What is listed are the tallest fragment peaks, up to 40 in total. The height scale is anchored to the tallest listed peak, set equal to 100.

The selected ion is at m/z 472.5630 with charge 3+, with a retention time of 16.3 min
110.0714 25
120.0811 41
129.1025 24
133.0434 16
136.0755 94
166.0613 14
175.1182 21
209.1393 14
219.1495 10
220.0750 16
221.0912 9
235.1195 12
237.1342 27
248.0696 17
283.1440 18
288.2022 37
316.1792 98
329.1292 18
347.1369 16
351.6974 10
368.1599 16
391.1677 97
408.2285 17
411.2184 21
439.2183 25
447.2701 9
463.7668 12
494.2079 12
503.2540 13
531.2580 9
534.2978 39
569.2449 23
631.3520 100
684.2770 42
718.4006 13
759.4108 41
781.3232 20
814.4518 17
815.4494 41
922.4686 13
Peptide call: C(cam)SVFYGAPSK(cam)SR 75% or none of these 25%
Measured neutral mass: 1414.667 Da
Marked peaks: {"120.0811": "immonium F", "133.0434": "a1", "136.0755": "immonium Y", "175.1182": "y1", "220.0750": "a2", "221.0912": "internal YG", "248.0696": "b2", "316.1792": "y5++", "329.1292": "b3-H2O", "347.1369": "b3", "351.6974": "y6++", "368.1599": "internal FYG", "447.2701": "y3", "494.2079": "b4", "534.2978": "y4", "631.3520": "y5", "759.4108": "y7", "922.4686": "y8"}

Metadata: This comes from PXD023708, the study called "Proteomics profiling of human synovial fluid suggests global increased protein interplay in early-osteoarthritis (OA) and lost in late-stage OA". Material from Homo sapiens was analysed. Sample details: material: synovial fluid; clinical group: knee osteoarthritis. The protease here was trypsin. Data were collected with HCD fragmentation on Q Exactive HF-X.